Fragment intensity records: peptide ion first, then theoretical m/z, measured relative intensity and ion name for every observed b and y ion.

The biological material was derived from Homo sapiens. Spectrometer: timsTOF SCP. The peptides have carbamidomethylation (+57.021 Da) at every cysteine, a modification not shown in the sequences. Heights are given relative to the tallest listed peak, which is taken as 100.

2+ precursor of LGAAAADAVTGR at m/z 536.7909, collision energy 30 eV
232.140	15	y2
242.150	18	b3
313.187	49	b4
384.224	24	b5
432.257	21	y4
455.261	15	b6
503.294	24	y5
570.288	18	b7
618.321	66	y6
641.325	2	b8
689.358	100	y7
760.395	32	y8
831.432	22	y9
902.469	29	y10
959.490	21	y11

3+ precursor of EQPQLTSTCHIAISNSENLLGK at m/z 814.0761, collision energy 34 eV
258.108	60	b2
317.218	15	y3
537.793	84	y10++
596.304	36	b5
673.388	6	y6
760.420	47	y7
784.384	69	b7
872.438	100	y16++
874.463	6	y8
885.431	13	b8
922.962	44	y17++
961.495	50	y9
979.504	50	y18++
1074.579	20	y10
1092.060	37	y20++
1145.616	30	y11
1258.700	39	y12

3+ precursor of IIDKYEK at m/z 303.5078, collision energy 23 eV
276.155	42	y2
284.160	55	y4++
341.674	81	y5++
342.202	37	b3
439.219	49	y3
567.314	78	y4
682.341	100	y5

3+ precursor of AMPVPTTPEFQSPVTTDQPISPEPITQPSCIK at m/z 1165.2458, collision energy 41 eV
399.206	95	b4
604.312	30	y5
635.329	66	y11++
678.845	69	y12++
698.354	62	b7
732.371	69	y6
783.913	100	y14++
833.419	55	y7
847.943	71	y15++
1104.564	39	y20++
1269.651	50	y11
1356.683	40	y12

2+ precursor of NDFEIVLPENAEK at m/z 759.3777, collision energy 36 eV
230.077	27	b2
377.146	58	b3
461.235	18	y4
506.188	100	b4
590.278	10	y5
619.272	49	b5
687.331	72	y6
718.341	64	b6
800.415	49	y7
831.425	14	b7
899.483	44	y8
1012.567	32	y9
1141.610	5	y10
1288.678	13	y11

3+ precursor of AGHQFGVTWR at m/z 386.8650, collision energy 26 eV
266.125	59	b3
394.183	22	b4
462.246	100	y3
561.314	57	y4
598.273	57	b6
618.336	28	y5
697.342	36	b7

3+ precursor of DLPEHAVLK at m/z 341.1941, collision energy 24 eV
260.197	68	y2
284.184	100	y5++
359.265	65	y3
397.232	82	y7++
430.302	39	y4
567.361	20	y5
696.404	45	y6

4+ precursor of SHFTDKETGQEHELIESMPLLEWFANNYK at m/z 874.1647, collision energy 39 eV
378.687	98	y6++
538.262	70	y4
592.790	51	y9++
609.299	62	y5
697.859	80	y11++
756.367	100	y6
820.371	58	b14++
876.913	27	b15++
941.434	67	b16++
942.447	51	y7
984.950	42	b17++
1050.471	65	b18++
1071.489	37	y8
1155.539	54	b20++
1184.573	65	y9
1260.549	13	b11
1276.602	28	b22++

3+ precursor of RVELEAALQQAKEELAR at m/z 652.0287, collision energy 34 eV
349.695	62	b6++
359.240	51	y3
373.214	54	y6++
385.214	62	b7++
385.219	54	b3
408.732	75	y7++
441.756	51	b8++
472.762	100	y8++
488.283	22	y4
498.303	55	b4
536.791	39	y9++
569.814	56	b10++
593.333	35	y10++
617.325	35	y5
627.346	45	b5
628.852	71	y11++
664.370	85	y12++
698.383	56	b6
745.420	27	y6
769.420	60	b7
816.457	30	y7
882.504	31	b8
944.516	26	y8
1010.563	21	b9
1072.575	10	y9